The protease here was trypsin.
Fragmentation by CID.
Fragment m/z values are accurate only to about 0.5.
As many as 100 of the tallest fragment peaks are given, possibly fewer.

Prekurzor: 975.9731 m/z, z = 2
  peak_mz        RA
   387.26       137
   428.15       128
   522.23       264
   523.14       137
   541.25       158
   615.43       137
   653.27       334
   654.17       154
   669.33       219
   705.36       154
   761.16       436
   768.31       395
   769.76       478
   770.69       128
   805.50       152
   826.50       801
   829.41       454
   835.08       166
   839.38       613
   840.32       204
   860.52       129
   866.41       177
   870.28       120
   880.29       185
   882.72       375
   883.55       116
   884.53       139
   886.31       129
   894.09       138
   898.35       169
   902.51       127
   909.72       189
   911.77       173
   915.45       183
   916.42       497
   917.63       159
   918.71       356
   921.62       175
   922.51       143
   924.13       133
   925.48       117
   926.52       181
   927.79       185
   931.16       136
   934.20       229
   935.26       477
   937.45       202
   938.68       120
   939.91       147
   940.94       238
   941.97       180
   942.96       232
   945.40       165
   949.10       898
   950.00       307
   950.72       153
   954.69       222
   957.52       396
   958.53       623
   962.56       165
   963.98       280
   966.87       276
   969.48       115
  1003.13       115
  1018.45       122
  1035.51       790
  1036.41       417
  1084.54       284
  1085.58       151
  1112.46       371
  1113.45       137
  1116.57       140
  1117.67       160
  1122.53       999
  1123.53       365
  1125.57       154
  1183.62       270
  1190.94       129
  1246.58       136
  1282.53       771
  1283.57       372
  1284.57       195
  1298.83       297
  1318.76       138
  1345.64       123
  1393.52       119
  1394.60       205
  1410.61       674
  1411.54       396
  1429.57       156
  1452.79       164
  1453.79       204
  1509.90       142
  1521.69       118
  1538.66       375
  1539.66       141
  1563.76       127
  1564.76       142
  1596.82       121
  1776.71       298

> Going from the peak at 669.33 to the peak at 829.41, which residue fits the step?
Peak-to-peak difference 160.08; matches cysteine (C) with carbamidomethylation, residue mass 160.03.

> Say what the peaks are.
y4 at 522.23, y5 +M at 653.27, y6 +D at 768.31, y7 +A at 839.38, y9 +PV at 1035.51, y10 +S at 1122.53, y11 +C(+57.02) at 1282.53, y12 +Q at 1410.61, y13 +Q at 1538.66, y13++ at 769.76, y14++ +L at 826.50, y16++ +AL at 918.71, b5 at 541.25, b6 +Q at 669.33, b7 +C(+57.02) at 829.41, b8 +S at 916.42, b10 +PV at 1112.46, b11 +A at 1183.62, b13 +DM at 1429.57, b16 +SFL at 1776.71, y9-NH3 at 1018.45, y13-NH3 at 1521.69, b8-H2O at 898.35, a10 at 1084.54, precursor-H2O++ at 966.87, y5 M+1 at 654.17, y7 M+1 at 840.32, y9 M+1 at 1036.41, b10 M+1 at 1113.45, y10 M+1 at 1123.53, y11 M+1 at 1283.57, y12 M+1 at 1411.54, y13 M+1 at 1539.66

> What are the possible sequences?
DALLQQC(+57.02)SPVADMSFLR, probability 0.99